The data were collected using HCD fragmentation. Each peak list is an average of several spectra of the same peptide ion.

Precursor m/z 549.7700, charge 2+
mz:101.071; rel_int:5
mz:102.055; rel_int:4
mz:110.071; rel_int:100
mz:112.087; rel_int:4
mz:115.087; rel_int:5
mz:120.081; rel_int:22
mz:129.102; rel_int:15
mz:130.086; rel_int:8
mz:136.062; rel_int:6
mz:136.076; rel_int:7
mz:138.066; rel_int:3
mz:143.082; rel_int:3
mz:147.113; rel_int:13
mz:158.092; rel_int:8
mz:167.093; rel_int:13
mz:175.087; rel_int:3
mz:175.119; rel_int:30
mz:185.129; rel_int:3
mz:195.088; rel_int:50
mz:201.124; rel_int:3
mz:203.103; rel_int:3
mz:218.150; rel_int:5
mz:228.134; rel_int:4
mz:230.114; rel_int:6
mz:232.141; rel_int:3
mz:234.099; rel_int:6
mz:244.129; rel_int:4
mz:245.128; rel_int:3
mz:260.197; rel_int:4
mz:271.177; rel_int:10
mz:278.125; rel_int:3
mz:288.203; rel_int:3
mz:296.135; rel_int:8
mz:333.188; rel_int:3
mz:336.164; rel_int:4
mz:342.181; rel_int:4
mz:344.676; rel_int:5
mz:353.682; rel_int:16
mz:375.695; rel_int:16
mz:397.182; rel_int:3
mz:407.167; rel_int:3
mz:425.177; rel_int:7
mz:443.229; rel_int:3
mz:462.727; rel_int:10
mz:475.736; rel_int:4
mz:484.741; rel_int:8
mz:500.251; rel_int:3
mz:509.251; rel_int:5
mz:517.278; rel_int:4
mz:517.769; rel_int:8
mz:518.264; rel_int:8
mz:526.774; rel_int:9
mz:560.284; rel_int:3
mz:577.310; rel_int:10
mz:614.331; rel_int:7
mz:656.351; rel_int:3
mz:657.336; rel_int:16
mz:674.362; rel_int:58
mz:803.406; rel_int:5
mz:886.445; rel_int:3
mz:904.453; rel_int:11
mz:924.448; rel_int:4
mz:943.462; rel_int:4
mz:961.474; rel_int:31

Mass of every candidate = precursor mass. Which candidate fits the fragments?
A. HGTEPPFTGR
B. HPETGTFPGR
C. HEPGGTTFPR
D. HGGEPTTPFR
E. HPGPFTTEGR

A, peptide HGTEPPFTGR. b and y ions that find a matching peak: 11 for A, 6 for B, 4 for C, 6 for D and 5 for E.

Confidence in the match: 99%
Annotated peaks: 102.055 = imm. E | 110.071 = imm. H | 112.087 = imm. R-NH3 | 120.081 = imm. F | 158.092 = y1-NH3 | 167.093 = a2 | 175.119 = y1 | 195.088 = b2 | 232.141 = y2 | 245.128 = internal PF | 278.125 = b3-H2O | 296.135 = b3 | 333.188 = y3 | 342.181 = internal PPF | 397.182 = a4 | 407.167 = b4-H2O | 425.177 = b4 | 443.229 = internal PPFT | 500.251 = internal PPFTG | 560.284 = y5-NH3 | 577.310 = y5 | 656.351 = y6-H2O | 657.336 = y6-NH3 | 674.362 = y6 | 803.406 = y7 | 886.445 = y8-H2O | 904.453 = y8 | 943.462 = y9-H2O | 961.474 = y9